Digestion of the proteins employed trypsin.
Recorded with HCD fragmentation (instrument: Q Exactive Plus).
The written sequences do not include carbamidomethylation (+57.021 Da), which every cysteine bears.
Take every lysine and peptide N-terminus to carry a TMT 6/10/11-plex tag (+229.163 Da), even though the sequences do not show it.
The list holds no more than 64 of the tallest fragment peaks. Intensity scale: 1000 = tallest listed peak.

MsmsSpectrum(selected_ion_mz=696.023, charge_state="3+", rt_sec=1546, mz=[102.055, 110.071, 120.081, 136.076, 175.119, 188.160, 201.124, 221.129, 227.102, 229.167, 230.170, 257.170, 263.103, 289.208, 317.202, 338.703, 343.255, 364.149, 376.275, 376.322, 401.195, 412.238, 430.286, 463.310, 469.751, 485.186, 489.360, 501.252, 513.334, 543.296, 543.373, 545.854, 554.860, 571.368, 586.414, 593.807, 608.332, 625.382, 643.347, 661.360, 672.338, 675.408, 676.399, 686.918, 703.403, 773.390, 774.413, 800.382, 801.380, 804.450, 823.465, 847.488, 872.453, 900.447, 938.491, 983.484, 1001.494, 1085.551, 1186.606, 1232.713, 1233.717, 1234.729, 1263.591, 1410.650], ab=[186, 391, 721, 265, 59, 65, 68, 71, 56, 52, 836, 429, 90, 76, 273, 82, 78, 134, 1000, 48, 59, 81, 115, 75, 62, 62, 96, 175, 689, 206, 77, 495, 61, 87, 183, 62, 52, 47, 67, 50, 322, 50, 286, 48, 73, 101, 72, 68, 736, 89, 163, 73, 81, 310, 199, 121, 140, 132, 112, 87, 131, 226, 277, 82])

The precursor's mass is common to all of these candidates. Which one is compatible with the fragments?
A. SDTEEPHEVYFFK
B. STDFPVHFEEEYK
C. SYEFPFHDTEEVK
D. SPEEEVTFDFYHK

Best fit: D

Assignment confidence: 0.99
Annotation: 102.055 -> Imm-E | 110.071 -> Imm-H | 120.081 -> Imm-F | 136.076 -> Imm-Y | 201.124 -> internal VT | 227.102 -> internal PE | 230.170 -> whole tag | 257.170 -> y2(2+) | 263.103 -> internal FD | 289.208 -> a1 | 317.202 -> b1 | 338.703 -> y3(2+) | 364.149 -> internal TFD | 376.275 -> y1 | 412.238 -> y4(2+) | 469.751 -> y5(2+) | 485.186 -> internal PEEE | 513.334 -> y2 | 543.296 -> b3 | 593.807 -> y7(2+) | 643.347 -> y8(2+) | 672.338 -> b4 | 676.399 -> y3 | 773.390 -> a5 | 801.380 -> b5 | 823.465 -> y4 | 872.453 -> a6 | 900.447 -> b6 | 938.491 -> y5 | 983.484 -> b7-H2O | 1001.494 -> b7 | 1085.551 -> y6 | 1186.606 -> y7 | 1263.591 -> b9 | 1410.650 -> b10